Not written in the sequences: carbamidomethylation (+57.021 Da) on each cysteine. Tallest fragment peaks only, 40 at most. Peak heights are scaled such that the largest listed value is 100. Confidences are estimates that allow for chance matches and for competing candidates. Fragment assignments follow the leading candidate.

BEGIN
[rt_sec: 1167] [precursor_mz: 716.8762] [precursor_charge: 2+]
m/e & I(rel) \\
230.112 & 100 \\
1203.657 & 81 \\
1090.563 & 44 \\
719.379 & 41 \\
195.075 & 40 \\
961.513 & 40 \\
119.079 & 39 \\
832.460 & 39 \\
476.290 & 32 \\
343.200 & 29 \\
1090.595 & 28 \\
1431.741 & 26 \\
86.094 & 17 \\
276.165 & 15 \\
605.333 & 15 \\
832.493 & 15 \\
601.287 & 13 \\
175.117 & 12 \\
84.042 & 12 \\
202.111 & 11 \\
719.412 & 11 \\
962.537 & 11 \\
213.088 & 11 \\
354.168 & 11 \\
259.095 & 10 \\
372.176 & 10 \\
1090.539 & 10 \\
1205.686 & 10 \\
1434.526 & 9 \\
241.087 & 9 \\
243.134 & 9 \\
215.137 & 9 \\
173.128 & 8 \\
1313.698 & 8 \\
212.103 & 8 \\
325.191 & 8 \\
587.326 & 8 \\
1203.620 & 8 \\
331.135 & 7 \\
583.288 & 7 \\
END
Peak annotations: y1 +R (175.117), y2 +T (276.165), y4 +SI (476.290), y5 +E (605.333), y6 +N (719.379), y7 +L (832.460), y8 +E (961.513), y9 +E (1090.539), y10 +L (1203.620), b2 +TQ (230.112), b3 +L (343.200), b5 +EE (601.287), y5-18 (587.326), y11-18 (1313.698), b2-18 (212.103), b2-17 (213.088), b3-18 (325.191), internal LE (243.134), internal EE (259.095), immonium L/I (86.094)
Sequence: TQLEELNESITR
Certainty: 99%
Mods: none | Formula: C59H101N17O24 | Precursor mass error: +12.1 ppm | Share of listed intensity explained: 52% | Bonds covered: 9 of 11 | Neutral mass: 1431.738 Da | Order taken from the database: T1-Q2, S9-I10

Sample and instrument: Organism: Schistosoma haematobium. Sample details: run type: fraction series; strain: Egyptian strain; extract: OFFGEL fraction, trypsin digest; fraction: 3. Digestion of the proteins employed trypsin. Instrument: TripleTOF 5600.